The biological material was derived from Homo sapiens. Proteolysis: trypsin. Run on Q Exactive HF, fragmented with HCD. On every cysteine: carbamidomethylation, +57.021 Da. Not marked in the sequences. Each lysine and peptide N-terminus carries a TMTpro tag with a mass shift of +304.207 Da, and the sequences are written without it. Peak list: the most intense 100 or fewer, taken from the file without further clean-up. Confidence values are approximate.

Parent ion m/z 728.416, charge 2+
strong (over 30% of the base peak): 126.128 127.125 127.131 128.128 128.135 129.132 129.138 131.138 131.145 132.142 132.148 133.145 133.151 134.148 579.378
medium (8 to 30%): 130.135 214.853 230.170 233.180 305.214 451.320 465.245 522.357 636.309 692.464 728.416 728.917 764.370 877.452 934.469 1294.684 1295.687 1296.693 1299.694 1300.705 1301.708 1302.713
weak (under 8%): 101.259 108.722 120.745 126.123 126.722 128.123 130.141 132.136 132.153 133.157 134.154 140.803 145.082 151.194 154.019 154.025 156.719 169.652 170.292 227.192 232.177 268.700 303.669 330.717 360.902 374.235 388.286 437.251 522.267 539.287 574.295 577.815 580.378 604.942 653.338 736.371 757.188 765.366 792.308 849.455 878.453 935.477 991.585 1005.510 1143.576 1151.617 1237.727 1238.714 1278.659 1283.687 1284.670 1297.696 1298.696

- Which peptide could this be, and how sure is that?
  CGNQIGAK (prob. 0.99)

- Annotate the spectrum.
  reporter ion at 133.15, reporter ion at 127.13, reporter ion at 126.13, reporter ion at 134.15, reporter ion at 127.13, reporter ion at 133.15, reporter ion at 132.15, reporter ion at 128.13, reporter ion at 128.14, reporter ion at 132.14, reporter ion at 129.13, reporter ion at 129.14, reporter ion at 131.15, reporter ion at 131.14, y3 at 579.38, b4 at 764.37, precursor^2+ at 728.42, y1 at 451.32, b5 at 877.45, precursor^2+ iso1 at 728.92, tag ion at 305.21, reporter ion at 130.14, b1 at 465.25, b6 at 934.47, y2 at 522.36, b3 at 636.31, y4 at 692.46, reporter ion at 130.14, a5 at 849.46, b5 iso1 at 878.45, reporter ion at 126.12, y3 iso1 at 580.38, a1 at 437.25, reporter ion at 132.14, reporter ion at 134.15, y7 at 991.59, reporter ion at 128.12, b7 at 1005.51, a4 at 736.37, b6 iso1 at 935.48, reporter ion at 133.16, b2 at 522.27, reporter ion at 132.15

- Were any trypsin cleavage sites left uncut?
  Zero.